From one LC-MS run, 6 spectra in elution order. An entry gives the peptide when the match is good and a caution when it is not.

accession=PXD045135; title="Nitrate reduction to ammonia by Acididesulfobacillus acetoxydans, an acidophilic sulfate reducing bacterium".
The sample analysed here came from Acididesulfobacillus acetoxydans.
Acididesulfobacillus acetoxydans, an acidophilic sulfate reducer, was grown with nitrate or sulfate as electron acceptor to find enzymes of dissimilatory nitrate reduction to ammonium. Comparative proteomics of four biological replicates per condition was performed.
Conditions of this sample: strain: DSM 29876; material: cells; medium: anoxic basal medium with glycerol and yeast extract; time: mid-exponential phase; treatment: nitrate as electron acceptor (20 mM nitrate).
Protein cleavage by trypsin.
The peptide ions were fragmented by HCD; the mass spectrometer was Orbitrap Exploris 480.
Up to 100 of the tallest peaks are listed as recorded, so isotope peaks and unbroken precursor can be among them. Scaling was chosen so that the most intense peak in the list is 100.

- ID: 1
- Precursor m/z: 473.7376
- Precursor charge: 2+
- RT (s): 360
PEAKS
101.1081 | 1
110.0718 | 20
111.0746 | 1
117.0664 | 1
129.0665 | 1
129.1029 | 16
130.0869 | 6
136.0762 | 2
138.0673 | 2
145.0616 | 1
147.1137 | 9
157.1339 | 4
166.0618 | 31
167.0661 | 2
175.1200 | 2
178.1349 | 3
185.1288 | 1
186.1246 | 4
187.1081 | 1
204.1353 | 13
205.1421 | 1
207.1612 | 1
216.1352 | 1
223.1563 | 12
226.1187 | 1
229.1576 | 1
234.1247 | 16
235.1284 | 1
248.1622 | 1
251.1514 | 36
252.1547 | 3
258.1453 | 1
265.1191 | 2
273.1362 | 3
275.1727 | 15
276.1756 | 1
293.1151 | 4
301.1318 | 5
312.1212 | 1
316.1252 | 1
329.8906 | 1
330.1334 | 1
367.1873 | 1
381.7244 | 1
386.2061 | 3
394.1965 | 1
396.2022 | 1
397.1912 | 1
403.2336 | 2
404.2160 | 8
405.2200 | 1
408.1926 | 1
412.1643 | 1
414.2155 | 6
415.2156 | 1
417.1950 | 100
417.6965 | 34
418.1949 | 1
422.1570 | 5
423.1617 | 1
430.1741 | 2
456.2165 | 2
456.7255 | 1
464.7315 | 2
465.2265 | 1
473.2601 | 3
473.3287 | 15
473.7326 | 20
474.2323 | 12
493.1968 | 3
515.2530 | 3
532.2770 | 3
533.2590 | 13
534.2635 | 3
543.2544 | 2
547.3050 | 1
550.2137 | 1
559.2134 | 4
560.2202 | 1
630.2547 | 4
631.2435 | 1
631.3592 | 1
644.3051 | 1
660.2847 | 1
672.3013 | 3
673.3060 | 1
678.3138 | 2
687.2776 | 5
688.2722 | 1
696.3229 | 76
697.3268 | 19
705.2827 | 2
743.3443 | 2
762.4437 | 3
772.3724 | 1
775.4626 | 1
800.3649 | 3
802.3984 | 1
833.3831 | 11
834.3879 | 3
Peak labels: 417.1950 y7++ | 696.3229 y6 | 251.1514 b2 | 417.6965 y7++ M+1 | 110.0718 imm H | 697.3268 y6 M+1 | 129.1029 y1-H2O | 275.1727 y3 | 204.1353 y2 | 533.2590 y5 | 223.1563 a2 | 833.3831 y7 | 147.1137 y1 | 404.2160 y4 | 130.0869 y1-NH3 | 414.2155 b3 | 422.1570 internal YEE | 301.1318 internal HY | 559.2134 internal HYEE | 186.1246 y2-H2O | 293.1151 internal YE | 252.1547 b2 M+1 | 834.3879 y7 M+1 | 493.1968 internal YEEA | 672.3013 b5 | 386.2061 y4-H2O | 273.1362 internal HY-CO | 515.2530 y5-H2O | 534.2635 y5 M+1 | 800.3649 b7 | 464.7315 p-H2O++ | 543.2544 b4 | 136.0762 imm Y | 743.3443 b6 | 430.1741 internal HYE | 678.3138 y6-H2O | 265.1191 internal YE-CO | 412.1643 internal HYE-H2O | 187.1081 y2-NH3 | 560.2202 internal HYEE M+1 | 276.1756 y3 M+1 | 330.1334 internal EEA | 465.2265 p-NH3++ | 418.1949 y7++ M+2 | 423.1617 internal YEE M+1 | 415.2156 b3 M+1 | 673.3060 b5 M+1 | 101.1081 imm K | 408.1926 y7-H2O++ | 312.1212 internal EEA-H2O | 111.0746 imm H M+1 | 405.2200 y4 M+1 | 644.3051 a5 | 258.1453 y3-NH3 | 396.2022 b3-H2O | 129.0665 internal AG
Plausible peptides:
- IHYEEAGK (high, 99%)
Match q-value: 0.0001

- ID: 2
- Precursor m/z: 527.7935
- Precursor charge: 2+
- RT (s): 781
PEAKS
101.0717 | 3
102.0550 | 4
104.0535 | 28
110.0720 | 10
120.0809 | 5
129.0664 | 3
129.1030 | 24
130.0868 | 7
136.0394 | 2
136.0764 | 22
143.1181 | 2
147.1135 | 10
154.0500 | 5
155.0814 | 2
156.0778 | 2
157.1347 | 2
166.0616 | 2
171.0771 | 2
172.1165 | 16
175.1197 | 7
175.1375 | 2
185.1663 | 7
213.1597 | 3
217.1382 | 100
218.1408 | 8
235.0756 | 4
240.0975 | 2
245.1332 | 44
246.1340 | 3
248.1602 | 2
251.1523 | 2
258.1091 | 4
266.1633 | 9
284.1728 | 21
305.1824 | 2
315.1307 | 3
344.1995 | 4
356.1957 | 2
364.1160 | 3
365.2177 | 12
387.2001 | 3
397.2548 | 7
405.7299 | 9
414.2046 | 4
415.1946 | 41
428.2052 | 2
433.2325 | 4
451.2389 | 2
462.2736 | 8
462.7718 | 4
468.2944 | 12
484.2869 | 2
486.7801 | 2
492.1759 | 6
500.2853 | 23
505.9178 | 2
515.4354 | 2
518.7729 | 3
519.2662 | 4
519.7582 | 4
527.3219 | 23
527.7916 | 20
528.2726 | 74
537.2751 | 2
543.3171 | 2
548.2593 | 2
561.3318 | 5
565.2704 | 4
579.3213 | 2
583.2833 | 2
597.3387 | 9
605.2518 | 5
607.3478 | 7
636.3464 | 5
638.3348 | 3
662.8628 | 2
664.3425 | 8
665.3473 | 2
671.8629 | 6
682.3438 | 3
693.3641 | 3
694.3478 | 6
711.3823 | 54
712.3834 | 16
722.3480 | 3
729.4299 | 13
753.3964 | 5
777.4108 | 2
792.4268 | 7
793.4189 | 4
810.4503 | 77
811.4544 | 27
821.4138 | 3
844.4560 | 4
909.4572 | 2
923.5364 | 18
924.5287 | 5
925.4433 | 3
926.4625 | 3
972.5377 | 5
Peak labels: 217.1382 a2 | 810.4503 y7 | 711.3823 y6 | 245.1332 b2 | 104.0535 imm M | 811.4544 y7 M+1 | 129.1030 y1-H2O | 284.1728 y2 | 527.7916 p++ | 923.5364 y8 | 712.3834 y6 M+1 | 468.2944 y4 | 110.0720 imm H | 147.1135 y1 | 266.1633 y2-H2O | 405.7299 y7++ | 597.3387 y5 | 462.2736 y8++ | 218.1408 a2 M+1 | 185.1663 internal LV-CO | 130.0868 y1-NH3 | 397.2548 y3 | 694.3478 y6-NH3 | 753.3964 b7-H2O | 102.0550 imm E | 344.1995 b3 | 793.4189 y7-NH3 | 462.7718 y8++ M+1 | 246.1340 b2 M+1 | 315.1307 internal NEA | 213.1597 internal LV | 693.3641 y6-H2O | 579.3213 y5-H2O | 356.1957 y6++ | 251.1523 internal LH
Plausible peptides:
- MLVNEALHK (high, 99%)
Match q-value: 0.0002
Probable second peptide in the scan: SM(ox)EQIYEGAIKDPAKQGTK (4+, m/z 528.27): 235.0756 b2 | 248.1602 y2 | 305.1824 y3 | 492.1759 b4 | 729.4299 y7 | 844.4560 y8

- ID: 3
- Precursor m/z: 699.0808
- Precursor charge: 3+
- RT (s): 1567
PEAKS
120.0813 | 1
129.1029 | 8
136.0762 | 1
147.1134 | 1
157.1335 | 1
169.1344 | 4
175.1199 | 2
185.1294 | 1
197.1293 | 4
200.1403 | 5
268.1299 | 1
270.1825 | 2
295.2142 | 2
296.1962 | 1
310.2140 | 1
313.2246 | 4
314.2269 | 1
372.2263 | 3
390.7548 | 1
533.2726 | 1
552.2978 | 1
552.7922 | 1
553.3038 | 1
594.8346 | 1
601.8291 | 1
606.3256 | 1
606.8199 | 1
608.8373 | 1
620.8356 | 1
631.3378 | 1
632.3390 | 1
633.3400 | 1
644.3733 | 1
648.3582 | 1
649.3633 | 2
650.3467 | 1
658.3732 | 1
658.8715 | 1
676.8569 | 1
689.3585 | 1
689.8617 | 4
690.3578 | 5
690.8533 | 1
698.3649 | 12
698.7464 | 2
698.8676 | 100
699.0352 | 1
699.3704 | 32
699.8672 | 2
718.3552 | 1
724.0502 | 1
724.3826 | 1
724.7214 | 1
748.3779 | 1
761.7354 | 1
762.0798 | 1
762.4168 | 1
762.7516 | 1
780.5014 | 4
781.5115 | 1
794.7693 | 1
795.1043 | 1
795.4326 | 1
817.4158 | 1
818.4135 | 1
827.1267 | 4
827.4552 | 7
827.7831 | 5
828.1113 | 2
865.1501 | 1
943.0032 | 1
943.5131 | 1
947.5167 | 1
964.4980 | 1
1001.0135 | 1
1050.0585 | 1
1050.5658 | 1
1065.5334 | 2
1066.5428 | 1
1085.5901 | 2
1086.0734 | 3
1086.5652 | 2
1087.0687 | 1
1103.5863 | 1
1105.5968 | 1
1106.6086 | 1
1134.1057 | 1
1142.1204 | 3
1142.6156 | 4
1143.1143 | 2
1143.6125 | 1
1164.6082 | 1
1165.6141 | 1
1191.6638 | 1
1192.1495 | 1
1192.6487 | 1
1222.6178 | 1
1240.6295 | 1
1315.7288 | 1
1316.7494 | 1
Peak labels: 129.1029 y1-H2O | 780.5014 y7 | 313.2246 b3 | 372.2263 y3 | 295.2142 b3-H2O | 649.3633 b12-H2O++ | 157.1335 a2 | 390.7548 y7++ | 296.1962 b3-NH3 | 781.5115 y7 M+1 | 658.3732 b12++ | 310.2140 internal IVP | 185.1294 b2 | 147.1134 y1 | 552.2978 b10++ | 658.8715 b12++ M+1 | 608.8373 b11++ | 1315.7288 b12 | 1103.5863 b10 | 314.2269 b3 M+1 | 120.0813 imm F
Plausible peptides:
- AIKEGKFAEEIVPVVIPQK (fairly high, 90%)
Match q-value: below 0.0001
Probable second peptide in the scan: AKIPVIAVDRPAEGPIVTFVGRDNEK (4+, m/z 698.65): 200.1403 b2 | 718.3552 y6 | 817.4158 y7 | 1065.5334 y9 | 1164.6082 y10

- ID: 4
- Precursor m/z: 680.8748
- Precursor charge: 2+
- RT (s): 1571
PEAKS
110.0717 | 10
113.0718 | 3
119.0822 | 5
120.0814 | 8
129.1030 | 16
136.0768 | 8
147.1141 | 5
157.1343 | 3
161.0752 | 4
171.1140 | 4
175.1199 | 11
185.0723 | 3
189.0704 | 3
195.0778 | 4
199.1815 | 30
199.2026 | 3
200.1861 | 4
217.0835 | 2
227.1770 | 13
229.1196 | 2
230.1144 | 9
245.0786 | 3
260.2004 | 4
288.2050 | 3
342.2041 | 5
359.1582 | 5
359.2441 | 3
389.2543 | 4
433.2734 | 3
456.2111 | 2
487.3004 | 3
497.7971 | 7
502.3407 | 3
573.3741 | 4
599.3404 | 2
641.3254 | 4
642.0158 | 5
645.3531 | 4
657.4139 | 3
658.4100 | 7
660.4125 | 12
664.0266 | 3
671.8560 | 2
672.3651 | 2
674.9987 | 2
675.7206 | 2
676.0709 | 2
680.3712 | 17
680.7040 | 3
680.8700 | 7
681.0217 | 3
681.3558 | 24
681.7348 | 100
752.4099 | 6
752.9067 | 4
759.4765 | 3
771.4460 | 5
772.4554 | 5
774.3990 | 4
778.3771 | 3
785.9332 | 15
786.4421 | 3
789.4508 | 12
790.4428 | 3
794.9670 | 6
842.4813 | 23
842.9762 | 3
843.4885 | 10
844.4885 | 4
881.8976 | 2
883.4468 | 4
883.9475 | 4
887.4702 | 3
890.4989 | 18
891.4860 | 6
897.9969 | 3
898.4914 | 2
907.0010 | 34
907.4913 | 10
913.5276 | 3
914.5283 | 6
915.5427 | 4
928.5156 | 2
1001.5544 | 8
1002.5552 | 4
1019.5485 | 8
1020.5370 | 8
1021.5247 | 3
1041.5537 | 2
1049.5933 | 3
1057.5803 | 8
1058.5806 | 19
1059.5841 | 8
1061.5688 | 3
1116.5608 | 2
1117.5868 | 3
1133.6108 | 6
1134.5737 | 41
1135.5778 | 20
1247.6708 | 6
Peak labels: 1134.5737 y10 | 199.1815 a2 | 1135.5778 y10 M+1 | 890.4989 y8 | 227.1770 b2 | 660.4125 y6 | 789.4508 y7 | 175.1199 y1 | 1019.5485 y9 | 680.8700 p++ | 1247.6708 y11 | 771.4460 y7-H2O | 342.2041 b3 | 200.1861 a2 M+1 | 573.3741 y5 | 389.2543 y3 | 288.2050 y2 | 502.3407 y4 | 1116.5608 y10-H2O
Plausible peptides:
- LLDETESALTLR (high, 99%)
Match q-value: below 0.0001
Probable second peptide in the scan: GMIGSAANGLQALR (2+, m/z 679.87): 189.0704 b2 | 359.2441 y3 | 487.3004 y4 | 913.5276 y9 | 1057.5803 y11

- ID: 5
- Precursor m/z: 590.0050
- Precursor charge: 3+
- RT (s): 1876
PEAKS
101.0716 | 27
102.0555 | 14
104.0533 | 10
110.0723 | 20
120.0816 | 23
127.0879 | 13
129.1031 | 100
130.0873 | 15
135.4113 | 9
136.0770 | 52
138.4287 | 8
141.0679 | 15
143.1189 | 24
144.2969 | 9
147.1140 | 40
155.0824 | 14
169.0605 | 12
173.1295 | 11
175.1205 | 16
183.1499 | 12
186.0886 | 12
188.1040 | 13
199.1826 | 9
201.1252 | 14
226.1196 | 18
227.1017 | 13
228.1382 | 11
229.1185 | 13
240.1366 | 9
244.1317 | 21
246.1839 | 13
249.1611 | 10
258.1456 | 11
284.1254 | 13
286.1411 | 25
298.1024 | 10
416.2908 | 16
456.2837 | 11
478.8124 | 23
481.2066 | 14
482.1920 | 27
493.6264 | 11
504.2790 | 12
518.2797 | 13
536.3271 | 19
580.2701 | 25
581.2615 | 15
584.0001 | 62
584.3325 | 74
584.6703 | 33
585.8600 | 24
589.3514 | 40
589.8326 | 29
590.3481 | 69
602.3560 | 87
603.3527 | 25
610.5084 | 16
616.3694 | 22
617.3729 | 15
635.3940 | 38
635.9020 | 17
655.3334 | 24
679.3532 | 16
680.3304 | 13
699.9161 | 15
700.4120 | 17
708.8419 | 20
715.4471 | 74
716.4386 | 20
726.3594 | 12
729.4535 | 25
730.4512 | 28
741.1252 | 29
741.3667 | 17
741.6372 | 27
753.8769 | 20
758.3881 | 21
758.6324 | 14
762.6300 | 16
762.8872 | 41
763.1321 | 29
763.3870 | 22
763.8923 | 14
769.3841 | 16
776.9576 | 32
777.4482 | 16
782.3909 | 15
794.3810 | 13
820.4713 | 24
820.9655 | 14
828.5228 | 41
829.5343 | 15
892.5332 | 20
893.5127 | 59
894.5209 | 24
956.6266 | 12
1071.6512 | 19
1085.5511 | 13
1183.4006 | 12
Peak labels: 129.1031 y1-H2O | 602.3560 y6 | 584.3325 p-NH3+++ | 715.4471 y7 | 584.0001 p-H2O+++ | 828.5228 y8 | 147.1140 y1 | 635.3940 y12++ | 584.6703 p-NH3+++ M+1 | 776.9576 y15++ | 101.0716 a1 | 482.1920 b5-NH3 | 580.2701 b6-H2O | 820.4713 y16++ | 585.8600 y11++ | 478.8124 y9++ | 244.1317 internal DK | 1071.6512 y10 | 536.3271 y10++ | 700.4120 y13++ M+1 | 679.3532 b7-H2O | 416.2908 y4 | 581.2615 b6-NH3 | 699.9161 y13++ | 130.0873 y1-NH3 | 155.0824 internal GP | 102.0555 imm E | 201.1252 internal EV-CO | 481.2066 b5-H2O | 820.9655 y16++ M+1 | 680.3304 b7-NH3 | 794.3810 b8-H2O | 246.1839 y2 | 229.1185 internal EV | 284.1254 internal GPE | 518.2797 b10-H2O++ | 127.0879 internal GP-CO | 188.1040 a2 | 956.6266 y9 | 456.2837 internal VDKL
Plausible peptides:
- QSGPEVVDKLLGEGLVK (high, 99%)
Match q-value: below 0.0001

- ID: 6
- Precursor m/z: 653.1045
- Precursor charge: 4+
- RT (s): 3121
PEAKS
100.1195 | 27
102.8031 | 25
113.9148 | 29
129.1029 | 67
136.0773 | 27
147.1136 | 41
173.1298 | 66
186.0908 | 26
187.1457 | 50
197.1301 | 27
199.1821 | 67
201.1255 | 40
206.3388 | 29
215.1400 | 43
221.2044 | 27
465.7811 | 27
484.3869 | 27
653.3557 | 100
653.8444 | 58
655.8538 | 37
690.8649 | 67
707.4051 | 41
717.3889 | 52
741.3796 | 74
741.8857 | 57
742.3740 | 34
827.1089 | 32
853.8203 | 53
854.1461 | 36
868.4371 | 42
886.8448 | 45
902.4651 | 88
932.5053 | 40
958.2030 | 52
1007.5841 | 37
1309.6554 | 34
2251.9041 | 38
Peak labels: 902.4651 b8 | 741.3796 y14++ | 129.1029 y1-H2O | 690.8649 y13++ | 741.8857 y14++ M+1 | 717.3889 b6 | 707.4051 y6 | 147.1136 y1 | 1309.6554 y12 | 136.0773 imm Y
Plausible peptides:
- TPIEYLANLLTAGDTETVADVFKK (medium, 80%)
- TIPEYLANLLTAGDTETVADVFKK (very low, 10%)
The order of two neighbouring residues is in doubt.